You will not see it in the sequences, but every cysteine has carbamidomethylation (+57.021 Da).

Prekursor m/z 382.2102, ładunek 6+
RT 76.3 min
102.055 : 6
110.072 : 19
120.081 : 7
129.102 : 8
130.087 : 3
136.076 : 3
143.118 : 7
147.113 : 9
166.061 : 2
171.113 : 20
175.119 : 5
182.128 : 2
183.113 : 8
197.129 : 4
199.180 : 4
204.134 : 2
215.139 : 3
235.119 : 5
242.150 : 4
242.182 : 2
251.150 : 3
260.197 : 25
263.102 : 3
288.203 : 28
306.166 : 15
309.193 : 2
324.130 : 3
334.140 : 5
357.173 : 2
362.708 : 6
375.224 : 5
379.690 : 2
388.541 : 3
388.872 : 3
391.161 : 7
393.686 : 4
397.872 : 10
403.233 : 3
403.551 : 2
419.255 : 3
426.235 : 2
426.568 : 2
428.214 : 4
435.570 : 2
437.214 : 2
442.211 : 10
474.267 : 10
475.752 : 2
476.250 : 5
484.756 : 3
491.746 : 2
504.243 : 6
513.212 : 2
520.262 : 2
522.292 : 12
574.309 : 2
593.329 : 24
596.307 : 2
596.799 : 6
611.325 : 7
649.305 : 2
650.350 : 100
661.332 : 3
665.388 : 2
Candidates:
  QVVPHEHRPEIELLHADLR	strong
Modified residues: none
Calculated monoisotopic mass: 2287.2185 Da
Source protein: Laminin subunit alpha-5 (Lama5, Q61001)
Observed mass: 2287.218 Da
Residues the ladder does not order: Q1-L13
Peaks accounted for:
- 102.055: immonium E
- 110.072: immonium H
- 175.119: y1
- 288.203: y2
- 306.166: y5(2+)
- 309.193: b3-H2O
- 324.130: internal HAD
- 362.708: y6(2+)
- 403.233: y3
- 437.214: internal LHAD
- 474.267: y4
- 520.262: internal EHRP
- 596.307: b10-H2O(2+)
- 596.799: b10-NH3(2+)
- 611.325: y5
Likely co-fragmented peptide: LGAFDLK/2 at m/z 382.22, with y1 147.113, b2 171.113, b3 242.150, y2 260.197, y3 375.224, b5 504.243, y4 522.292, y5 593.329, y6 650.350

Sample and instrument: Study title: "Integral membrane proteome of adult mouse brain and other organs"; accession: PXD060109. Sample organism: Mus musculus. Conditions of this sample: genotype: wild type; material: lung; extract: integral membrane fraction (carbonate-extracted); time: adult. The sample was digested using trypsin.